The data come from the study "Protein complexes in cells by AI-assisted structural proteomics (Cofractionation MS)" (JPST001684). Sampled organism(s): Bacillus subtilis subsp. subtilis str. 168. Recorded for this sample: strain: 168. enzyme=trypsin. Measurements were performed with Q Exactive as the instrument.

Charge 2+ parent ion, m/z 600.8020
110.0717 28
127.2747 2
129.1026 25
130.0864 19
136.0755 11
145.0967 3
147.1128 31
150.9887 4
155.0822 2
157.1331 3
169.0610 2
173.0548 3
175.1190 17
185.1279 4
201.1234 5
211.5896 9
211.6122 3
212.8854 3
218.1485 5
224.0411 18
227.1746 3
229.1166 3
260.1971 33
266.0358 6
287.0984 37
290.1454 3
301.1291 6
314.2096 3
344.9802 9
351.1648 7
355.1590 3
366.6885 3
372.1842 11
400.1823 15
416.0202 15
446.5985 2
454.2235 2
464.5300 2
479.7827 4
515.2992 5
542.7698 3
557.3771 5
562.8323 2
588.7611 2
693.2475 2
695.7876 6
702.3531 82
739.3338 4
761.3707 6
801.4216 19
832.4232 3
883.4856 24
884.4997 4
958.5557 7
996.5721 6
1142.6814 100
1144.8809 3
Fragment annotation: b2 173.05; y1 175.12; b3 287.10; b4 400.18; y7 702.35; y8 801.42
Likeliest peptide: DGNIVPASSGQR
Certainty: good, 90%
Formula: C48H81N17O19
Error: -0.0 ppm
Share of listed intensity explained: 27%
Cleavages seen: 5 of 11
Protein: Uncharacterized ABC transporter ATP-binding protein YknY (yknY, O31711)
Species: Bacillus subtilis
Neutral mass: 1199.589 Da
Stretches of unproven order: D1-G2, P6-Q11